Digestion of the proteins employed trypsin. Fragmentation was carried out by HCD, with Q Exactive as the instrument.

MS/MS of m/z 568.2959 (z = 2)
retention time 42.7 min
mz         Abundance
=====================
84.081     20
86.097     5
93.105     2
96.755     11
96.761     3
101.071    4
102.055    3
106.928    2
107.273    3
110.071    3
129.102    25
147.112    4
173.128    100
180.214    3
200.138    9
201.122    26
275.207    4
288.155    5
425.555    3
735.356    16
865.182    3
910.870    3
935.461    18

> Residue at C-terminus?
Lysine (K).

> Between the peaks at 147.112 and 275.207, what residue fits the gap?
The peaks are 128.095 apart, matching lysine (K) with residue mass 128.095.

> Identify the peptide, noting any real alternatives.
TVSLSEDEKK (secure)

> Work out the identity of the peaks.
* 84.08 = immonium K-NH3
* 86.10 = immonium L/I
* 102.06 = immonium E
* 129.10 = y1-H2O
* 147.11 = y1
* 173.13 = a2
* 201.12 = b2
* 275.21 = y2
* 288.16 = b3
* 735.36 = y6
* 935.46 = y8

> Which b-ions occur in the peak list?
b2 and b3.

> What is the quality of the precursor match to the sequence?
The calculated m/z comes out at 568.2957, for an error of +0.4 ppm.

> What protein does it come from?
Presequence protease, mitochondrial (TRIADDRAFT_25744, B3RYN5, Trichoplax adhaerens), residues 489 to 498.

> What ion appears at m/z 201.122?
The ion b2 gives the peak at m/z 201.122; it corresponds to the first 2 residues (TV), charge 1+.